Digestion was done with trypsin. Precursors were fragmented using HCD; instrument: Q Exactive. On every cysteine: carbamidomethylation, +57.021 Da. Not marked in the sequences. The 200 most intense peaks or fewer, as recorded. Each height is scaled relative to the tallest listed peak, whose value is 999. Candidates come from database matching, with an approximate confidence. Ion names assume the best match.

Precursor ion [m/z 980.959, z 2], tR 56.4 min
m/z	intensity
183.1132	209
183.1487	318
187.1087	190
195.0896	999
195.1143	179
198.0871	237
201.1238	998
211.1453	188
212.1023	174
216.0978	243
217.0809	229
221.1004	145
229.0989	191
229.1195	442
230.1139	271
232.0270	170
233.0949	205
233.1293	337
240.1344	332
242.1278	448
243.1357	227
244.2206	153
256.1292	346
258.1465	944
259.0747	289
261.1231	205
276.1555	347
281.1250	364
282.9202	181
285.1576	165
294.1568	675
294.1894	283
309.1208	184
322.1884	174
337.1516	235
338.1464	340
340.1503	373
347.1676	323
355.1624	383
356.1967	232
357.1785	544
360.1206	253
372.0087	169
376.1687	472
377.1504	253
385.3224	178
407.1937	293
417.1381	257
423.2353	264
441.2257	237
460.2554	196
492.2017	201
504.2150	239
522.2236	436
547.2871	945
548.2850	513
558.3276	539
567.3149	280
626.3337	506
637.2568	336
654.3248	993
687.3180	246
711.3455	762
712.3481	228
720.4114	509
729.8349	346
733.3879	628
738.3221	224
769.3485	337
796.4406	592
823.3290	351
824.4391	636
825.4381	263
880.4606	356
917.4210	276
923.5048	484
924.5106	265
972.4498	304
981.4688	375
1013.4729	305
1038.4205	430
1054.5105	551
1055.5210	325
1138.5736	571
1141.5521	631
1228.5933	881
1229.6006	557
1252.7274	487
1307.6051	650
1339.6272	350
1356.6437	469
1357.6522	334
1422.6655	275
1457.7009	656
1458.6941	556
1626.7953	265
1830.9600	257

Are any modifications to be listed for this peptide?
Yes, the peptide has oxidation on M4.

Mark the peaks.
{"347.1676": "y3+", "460.2554": "y4+", "547.2871": "y5+", "733.3879": "y7+", "880.4606": "y8+", "1054.5105": "y10+", "1141.5521": "y11+", "1228.5933": "y12+", "1356.6437": "y13+", "1457.7009": "y14+", "229.1195": "b2+", "357.1785": "b3+", "504.2150": "b4+", "1339.6272": "y13-NH3+", "340.1503": "b3-NH3+", "201.1238": "a2+", "972.4498": "precursor-NH3++", "240.1344": "internal SLG-H2O", "258.1465": "internal SLG", "377.1504": "internal QM[+15.9949]T", "1055.5210": "y10+ isotope", "1229.6006": "y12+ isotope", "1357.6522": "y13+ isotope", "1458.6941": "y14+ isotope"}

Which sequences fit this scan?
DIQM[+15.9949]TQSSSSFSVSLGDR
Assignment confidence: 90%

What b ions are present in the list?
b2, b3 and b4.

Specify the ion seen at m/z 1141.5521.
m/z: 1141.5521 | Ion: y11+ | Description: the last 11 residues (SSSFSVSLGDR), charge 1+

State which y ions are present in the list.
y3, y4, y5, y7, y8, y10, y11, y12, y13 and y14.